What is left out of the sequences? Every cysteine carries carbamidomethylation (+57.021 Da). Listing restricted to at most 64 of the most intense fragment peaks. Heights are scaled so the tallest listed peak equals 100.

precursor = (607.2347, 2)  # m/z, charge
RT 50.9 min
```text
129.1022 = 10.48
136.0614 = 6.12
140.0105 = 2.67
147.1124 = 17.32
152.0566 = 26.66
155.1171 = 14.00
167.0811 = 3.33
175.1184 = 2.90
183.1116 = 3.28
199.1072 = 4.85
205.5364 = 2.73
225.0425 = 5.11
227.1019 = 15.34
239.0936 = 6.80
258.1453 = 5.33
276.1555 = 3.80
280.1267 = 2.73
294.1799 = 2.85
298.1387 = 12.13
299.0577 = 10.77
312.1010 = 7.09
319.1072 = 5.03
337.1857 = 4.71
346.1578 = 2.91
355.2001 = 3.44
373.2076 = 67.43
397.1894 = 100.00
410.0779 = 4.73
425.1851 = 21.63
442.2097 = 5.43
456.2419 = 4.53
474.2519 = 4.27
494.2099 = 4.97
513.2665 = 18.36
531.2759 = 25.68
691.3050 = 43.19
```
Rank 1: [-17.0265]-QMS[+79.9663]LCGTPEK, probability 99%
Modified residues: cyclisation to pyroglutamate on the N-terminus and phosphorylation on S3
Elemental formula: C46H77N12O20PS2
Calculated mass: 1212.4556 Da
Bonds covered: 7 of 9
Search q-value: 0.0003
Protein: Ubiquitin carboxyl-terminal hydrolase 24 (USP24, Q9UPU5)
Precursor neutral mass: 1212.455 Da
Residues whose order the peaks leave open: Q1-S3
Labelled peaks:
```text
129.1022 = 10.48 = y1-H2O+
136.0614 = 6.12 = ?
140.0105 = 2.67 = ?
147.1124 = 17.32 = y1+
152.0566 = 26.66 = ?
155.1171 = 14.00 = ?
167.0811 = 3.33 = ?
175.1184 = 2.90 = ?
183.1116 = 3.28 = ?
199.1072 = 4.85 = int. TP
205.5364 = 2.73 = ?
225.0425 = 5.11 = ?
227.1019 = 15.34 = int. PE
239.0936 = 6.80 = ?
258.1453 = 5.33 = y2-H2O+
276.1555 = 3.80 = y2+
280.1267 = 2.73 = ?
294.1799 = 2.85 = ?
298.1387 = 12.13 = ?
299.0577 = 10.77 = ?
312.1010 = 7.09 = b3-H3PO4+
319.1072 = 5.03 = int. CGT
337.1857 = 4.71 = ?
346.1578 = 2.91 = y6++
355.2001 = 3.44 = y3-H2O+
373.2076 = 67.43 = y3+
397.1894 = 100.00 = ?
410.0779 = 4.73 = b3+
425.1851 = 21.63 = b4-H3PO4+
442.2097 = 5.43 = ?
456.2419 = 4.53 = y4-H2O+
474.2519 = 4.27 = y4+
494.2099 = 4.97 = ?
513.2665 = 18.36 = y5-H2O+
531.2759 = 25.68 = y5+
691.3050 = 43.19 = y6+
```

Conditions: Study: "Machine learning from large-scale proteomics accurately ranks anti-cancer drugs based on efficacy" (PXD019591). organism=Homo sapiens. Recorded for this sample: material: cancer cell line. Protease for the digest: trypsin. MS used: Q Exactive Plus.